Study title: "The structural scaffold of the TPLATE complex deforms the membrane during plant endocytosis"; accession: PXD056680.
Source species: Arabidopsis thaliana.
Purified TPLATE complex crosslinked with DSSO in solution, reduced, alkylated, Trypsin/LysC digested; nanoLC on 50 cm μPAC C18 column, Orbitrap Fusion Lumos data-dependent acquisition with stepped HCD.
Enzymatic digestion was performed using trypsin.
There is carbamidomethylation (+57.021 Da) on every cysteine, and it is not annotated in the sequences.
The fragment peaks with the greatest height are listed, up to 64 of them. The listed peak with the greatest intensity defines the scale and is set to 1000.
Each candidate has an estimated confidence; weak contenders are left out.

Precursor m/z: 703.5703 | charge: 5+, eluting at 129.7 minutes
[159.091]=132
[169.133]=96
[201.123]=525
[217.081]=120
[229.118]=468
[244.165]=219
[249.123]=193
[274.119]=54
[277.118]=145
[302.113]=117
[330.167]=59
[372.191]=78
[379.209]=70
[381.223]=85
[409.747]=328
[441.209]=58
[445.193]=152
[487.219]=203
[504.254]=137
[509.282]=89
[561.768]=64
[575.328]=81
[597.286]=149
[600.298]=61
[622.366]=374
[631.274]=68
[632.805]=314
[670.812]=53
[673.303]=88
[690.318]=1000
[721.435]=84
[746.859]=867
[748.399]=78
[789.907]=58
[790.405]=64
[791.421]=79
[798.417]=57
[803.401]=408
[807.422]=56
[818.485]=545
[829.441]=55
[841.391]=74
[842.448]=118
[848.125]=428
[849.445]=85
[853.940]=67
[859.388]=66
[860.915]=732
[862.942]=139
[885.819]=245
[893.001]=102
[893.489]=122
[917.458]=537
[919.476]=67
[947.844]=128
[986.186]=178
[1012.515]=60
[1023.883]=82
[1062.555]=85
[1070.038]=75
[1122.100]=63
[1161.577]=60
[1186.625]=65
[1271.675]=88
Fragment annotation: 244.165 y2; 381.223 y3; 509.282 y4; 622.366 y5; 721.435 y6; 818.485 y7; 409.747 y7(2+); 893.001 y15(2+); 1122.100 y19(2+); 1186.625 y20(2+); 791.421 y20(3+); 1271.675 y22(2+); 848.125 y22(3+); 885.819 y23(3+); 947.844 y24(3+); 986.186 y25(3+); 1023.883 y26(3+); 229.118 b2; 330.167 b3; 445.193 b4; 673.303 b6; 859.388 b7; 201.123 a2; 217.081 int. TD; 274.119 int. DW-CO; 302.113 int. DW; 379.209 int. LQH; 575.328 int. PVLQH; 159.091 Imm-W
Interpretation: VETDIDWLGIEESNKPIREELTQPVLQHPK
Confidence: 99%
Explained intensity: 44%
Bonds covered: 16 of 29
Protein: Protein PAL OF QUIRKY (POQ, Q9LF06)
Position in protein: 158-187
Protein's organism: Arabidopsis thaliana
Observed mass: 3512.815 Da
Order not shown by the fragments: V1-E2, G9-I10, E12-K15, P16-Q23, P29-K30